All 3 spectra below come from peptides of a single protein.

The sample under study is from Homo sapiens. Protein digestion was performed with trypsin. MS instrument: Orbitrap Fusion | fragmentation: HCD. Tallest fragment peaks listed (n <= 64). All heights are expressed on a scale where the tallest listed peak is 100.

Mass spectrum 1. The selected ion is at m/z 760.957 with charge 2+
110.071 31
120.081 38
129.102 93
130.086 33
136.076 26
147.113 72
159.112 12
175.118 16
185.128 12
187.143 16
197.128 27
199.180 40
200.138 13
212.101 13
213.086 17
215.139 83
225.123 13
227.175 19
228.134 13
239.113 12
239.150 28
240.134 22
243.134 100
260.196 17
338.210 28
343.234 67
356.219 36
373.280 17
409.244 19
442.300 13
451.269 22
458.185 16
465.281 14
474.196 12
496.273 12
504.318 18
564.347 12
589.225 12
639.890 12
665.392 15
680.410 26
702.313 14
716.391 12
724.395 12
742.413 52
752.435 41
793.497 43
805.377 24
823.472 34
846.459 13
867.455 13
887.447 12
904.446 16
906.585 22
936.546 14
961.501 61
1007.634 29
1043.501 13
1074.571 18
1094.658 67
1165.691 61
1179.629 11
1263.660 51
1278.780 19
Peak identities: y1 147.113 | y3 343.234 | y4 442.300 | y6 680.410 | y7 793.497 | y8 906.585 | y9 1007.634 | y9²⁺ 504.318 | y10 1094.658 | y11 1165.691 | y12 1278.780 | y12²⁺ 639.890 | b2 243.134 | b3 356.219 | y1-H2O 129.102 | y1-NH3 130.086 | b2-H2O 225.123 | b3-H2O 338.210 | b4-H2O 409.244 | b5-H2O 496.273 | a2 215.139 | prec-NH3²⁺ 752.435 | internal-LA 185.128 | internal-VP 197.128 | internal-LL-CO 199.180 | internal-LL 227.175 | internal-TH 239.113 | internal-LTHV 451.269 | internal-ILTH 465.281 | imm H 110.071
Hits:
1. ELLASTILTHVPVK: secure

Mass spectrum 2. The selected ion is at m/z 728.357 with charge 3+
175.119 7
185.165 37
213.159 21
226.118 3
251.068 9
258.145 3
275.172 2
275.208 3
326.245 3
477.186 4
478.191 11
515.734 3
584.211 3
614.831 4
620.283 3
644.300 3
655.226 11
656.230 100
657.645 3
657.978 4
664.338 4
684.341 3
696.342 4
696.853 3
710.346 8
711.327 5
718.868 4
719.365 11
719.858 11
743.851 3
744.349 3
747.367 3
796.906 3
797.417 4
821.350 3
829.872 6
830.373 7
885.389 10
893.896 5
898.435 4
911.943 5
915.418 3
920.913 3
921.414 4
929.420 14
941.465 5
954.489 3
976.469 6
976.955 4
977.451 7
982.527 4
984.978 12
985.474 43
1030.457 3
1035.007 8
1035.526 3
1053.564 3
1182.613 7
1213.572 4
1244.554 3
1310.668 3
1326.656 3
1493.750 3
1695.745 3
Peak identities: y5 644.300 | y7 915.418 | y8 1030.457 | y8²⁺ 515.734 | y10 1244.554 | y12²⁺ 743.851 | y14²⁺ 829.872 | y15²⁺ 893.896 | y16²⁺ 929.420 | y17³⁺ 657.645 | b2 213.159 | b3 326.245 | y14-NH3²⁺ 821.350 | y15-NH3²⁺ 885.389 | y16-NH3²⁺ 920.913 | y17-H2O²⁺ 976.955 | y17-NH3²⁺ 977.451 | a2 185.165 | y17³⁺+i 657.978 | y12²⁺+i 744.349 | y14²⁺+i 830.373 | y16-NH3²⁺+i 921.414
Hits:
1. VILAQGDNKVDDRDYYGNK: probable

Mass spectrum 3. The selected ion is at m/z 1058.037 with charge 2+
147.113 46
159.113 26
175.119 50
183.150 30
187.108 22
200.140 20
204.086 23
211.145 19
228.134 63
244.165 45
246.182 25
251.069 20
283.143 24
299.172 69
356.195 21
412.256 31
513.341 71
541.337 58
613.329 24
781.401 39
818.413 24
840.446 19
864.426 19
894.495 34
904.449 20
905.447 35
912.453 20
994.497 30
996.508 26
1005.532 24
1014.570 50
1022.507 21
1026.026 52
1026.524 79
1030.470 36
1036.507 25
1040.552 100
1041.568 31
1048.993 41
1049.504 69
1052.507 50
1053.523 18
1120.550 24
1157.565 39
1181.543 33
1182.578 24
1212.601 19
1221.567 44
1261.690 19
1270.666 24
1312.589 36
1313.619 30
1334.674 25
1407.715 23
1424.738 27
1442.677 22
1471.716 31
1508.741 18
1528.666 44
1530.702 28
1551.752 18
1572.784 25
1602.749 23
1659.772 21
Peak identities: y1 147.113 | y2 246.182 | y5 513.341 | y8 904.449 | y11 1221.567 | y12 1334.674 | y13 1471.716 | y14 1572.784 | b2 228.134 | b3 299.172 | b4 412.256 | b7 781.401 | b8 894.495 | y8-CH4SO 840.446 | y11-CH4SO 1157.565 | y13-CH4SO 1407.715 | a2 200.140 | prec-CH4SO²⁺ 1026.026 | prec-NH3²⁺ 1049.504 | prec-CH4SO²⁺+i 1026.524
Hits:
1. NLALMTHITTDM[Oxidation]EDGPIVK: probable

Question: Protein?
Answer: DNA-directed RNA polymerase III subunit RPC2 (POLR3B, Q9NW08).

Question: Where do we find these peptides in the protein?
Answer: ELLASTILTHVPVK (311-324), VILAQGDNKVDDRDYYGNK (342-360), NLALMTHITTDMEDGPIVK (495-513).

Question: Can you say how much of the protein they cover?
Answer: covered=52; length=1133 residues; coverage=5%